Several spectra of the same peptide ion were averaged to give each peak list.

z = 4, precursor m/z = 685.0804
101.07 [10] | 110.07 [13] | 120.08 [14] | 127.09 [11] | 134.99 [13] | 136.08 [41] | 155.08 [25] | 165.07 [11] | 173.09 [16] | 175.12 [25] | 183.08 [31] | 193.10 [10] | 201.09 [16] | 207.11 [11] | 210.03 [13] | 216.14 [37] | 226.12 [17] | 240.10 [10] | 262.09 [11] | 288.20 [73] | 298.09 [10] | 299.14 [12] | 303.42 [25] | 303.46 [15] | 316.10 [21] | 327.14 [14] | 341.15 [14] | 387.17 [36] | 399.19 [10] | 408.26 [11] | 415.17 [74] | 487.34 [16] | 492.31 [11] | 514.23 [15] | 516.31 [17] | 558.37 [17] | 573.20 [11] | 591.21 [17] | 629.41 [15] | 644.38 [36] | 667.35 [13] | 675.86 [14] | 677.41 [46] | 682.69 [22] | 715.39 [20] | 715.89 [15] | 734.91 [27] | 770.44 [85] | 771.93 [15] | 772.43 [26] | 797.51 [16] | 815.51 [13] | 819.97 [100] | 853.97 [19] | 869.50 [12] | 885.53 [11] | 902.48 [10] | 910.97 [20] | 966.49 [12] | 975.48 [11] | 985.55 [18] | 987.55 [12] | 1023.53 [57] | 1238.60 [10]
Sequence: [Acetyl]-ASENM[Oxidation]TPQDYIGHHLNNLQLDLR [0.99]
Formula: C116H181N35O40S; Monoisotopic mass: 2736.2926 Da; Bond coverage: 11 of 22; Protein: ATP synthase subunit a (atpB, P0AB98); Position in protein: 2-24; Species: Escherichia coli
Fragment assignments:
  175.12 y1+ +R
  288.20 y2+ +L
  516.31 y4+ +LD
  644.38 y5+ +Q
  985.55 y8+ +NNL
  715.39 y12++
  771.93 y13++ +I
  910.97 y15++ +DY
  1023.53 y17++ +PQ
  682.69 y17+++
  201.09 b2+ +[Acetyl]-AS
  591.21 b5+ +ENM[Oxidation]
  902.48 y15-NH3++
  966.49 y16-NH3++
  183.08 b2-H2O+
  573.20 b5-H2O+
  173.09 a2+
  341.15 int(PQD)
  101.07 Imm-Q
  110.07 Imm-H
  136.08 Imm-Y
  715.89 y12++ 13C
  772.43 y13++ 13C

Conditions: The sample material stems from Escherichia coli. Acquired with HCD fragmentation.